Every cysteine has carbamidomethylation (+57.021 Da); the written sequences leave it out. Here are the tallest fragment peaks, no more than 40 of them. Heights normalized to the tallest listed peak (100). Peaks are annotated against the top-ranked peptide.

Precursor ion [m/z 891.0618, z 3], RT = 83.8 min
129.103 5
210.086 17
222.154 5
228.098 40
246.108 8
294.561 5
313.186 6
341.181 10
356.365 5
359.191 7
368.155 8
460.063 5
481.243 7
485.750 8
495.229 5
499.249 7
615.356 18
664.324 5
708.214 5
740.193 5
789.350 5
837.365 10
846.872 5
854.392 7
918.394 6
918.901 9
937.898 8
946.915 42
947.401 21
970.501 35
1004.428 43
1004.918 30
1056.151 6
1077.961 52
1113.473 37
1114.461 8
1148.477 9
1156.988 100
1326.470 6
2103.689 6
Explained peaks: 615.356 y5, 970.501 y8, 485.750 y8^2+, 918.394 y17^2+, 946.915 y18^2+, 1004.428 y19^2+, 1077.961 y20^2+, 1113.473 y21^2+, 1156.988 y22^2+, 246.108 b3, 359.191 b4, 664.324 b7, 129.103 y1-H2O, 837.365 y15-H2O^2+, 937.898 y18-H2O^2+, 1148.477 y22-NH3^2+, 228.098 b3-H2O, 341.181 b4-H2O, 499.249 b6-H2O, 918.901 y17^2+ 13C
Candidate: GSTISAFDGGSDSSSESEPEEPQSRK
Reliability: probable
Other candidates: none in contention
Mods: none | Mass error: +4.0 ppm | Matched intensity: 73% | Bonds covered: 9 of 25 | Measured neutral mass: 2670.164 Da | Residues whose order the peaks leave open: G1-T3, G10-E18, P19-E21, P22-K26

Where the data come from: Organism: Homo sapiens. Sample conditions: material: colorectal tissue, microdissected cells (FFPE); clinical group: cancer. Proteolysis was carried out with trypsin. The experiment used HCD for fragmentation.